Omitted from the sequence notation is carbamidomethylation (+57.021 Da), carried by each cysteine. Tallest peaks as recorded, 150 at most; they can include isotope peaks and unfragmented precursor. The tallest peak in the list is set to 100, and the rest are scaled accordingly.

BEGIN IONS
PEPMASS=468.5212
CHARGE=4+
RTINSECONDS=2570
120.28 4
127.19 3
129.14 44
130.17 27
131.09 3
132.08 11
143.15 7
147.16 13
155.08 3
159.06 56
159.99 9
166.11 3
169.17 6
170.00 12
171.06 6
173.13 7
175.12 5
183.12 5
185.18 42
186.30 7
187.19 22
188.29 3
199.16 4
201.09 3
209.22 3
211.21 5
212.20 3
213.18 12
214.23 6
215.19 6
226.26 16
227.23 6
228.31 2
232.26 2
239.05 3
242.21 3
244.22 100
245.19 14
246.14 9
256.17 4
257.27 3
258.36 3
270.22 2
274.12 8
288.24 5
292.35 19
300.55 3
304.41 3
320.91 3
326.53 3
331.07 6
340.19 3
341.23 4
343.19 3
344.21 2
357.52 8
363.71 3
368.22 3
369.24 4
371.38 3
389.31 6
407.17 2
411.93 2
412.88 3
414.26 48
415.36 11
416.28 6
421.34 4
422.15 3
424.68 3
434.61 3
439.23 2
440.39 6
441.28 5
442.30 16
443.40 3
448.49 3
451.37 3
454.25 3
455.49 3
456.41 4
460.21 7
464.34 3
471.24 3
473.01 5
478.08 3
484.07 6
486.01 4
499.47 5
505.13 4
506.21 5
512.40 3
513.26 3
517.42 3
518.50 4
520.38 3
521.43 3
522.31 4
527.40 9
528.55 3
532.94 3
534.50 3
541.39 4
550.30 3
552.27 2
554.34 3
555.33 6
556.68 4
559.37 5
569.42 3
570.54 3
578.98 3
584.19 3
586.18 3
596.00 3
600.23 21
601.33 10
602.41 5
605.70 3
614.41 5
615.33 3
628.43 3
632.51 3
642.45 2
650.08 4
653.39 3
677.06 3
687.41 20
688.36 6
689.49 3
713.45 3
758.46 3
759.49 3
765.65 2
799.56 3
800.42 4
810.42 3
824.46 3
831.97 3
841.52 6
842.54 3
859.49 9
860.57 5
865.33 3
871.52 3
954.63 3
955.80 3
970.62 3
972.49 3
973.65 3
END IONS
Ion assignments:
* 147.16 = y1
* 244.22 = y2
* 414.26 = y4
* 600.23 = y5
* 687.41 = y6
* 213.18 = b2
* 341.23 = b3
* 440.39 = b4
* 555.33 = b5
* 970.62 = b9
* 129.14 = y1-H2O
* 226.26 = y2-H2O
* 185.18 = a2
* 527.40 = a5 or b10-H2O²⁺
* 159.06 = immonium W
* 415.36 = y4+i
* 601.33 = y5+i
* 688.36 = y6+i
Ranked matches: {"VIKVDKDTATLSWGLPK": 0.99}
Modifications: none; Theoretical neutral mass: 1870.0564 Da; Precursor error: -0.4 ppm; Explained intensity: 42%; Order taken from the database: V1-I2, K6-A9, T10-L11, G14-L15

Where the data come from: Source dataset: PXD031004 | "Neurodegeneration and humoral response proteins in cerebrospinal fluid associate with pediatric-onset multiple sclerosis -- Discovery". Taxon: Homo sapiens. Sample details: material: cerebrospinal fluid; time: first demyelinating attack. The digest was prepared with trypsin. Spectrometer: Orbitrap Fusion. Fragment m/z values are accurate only to about 0.5.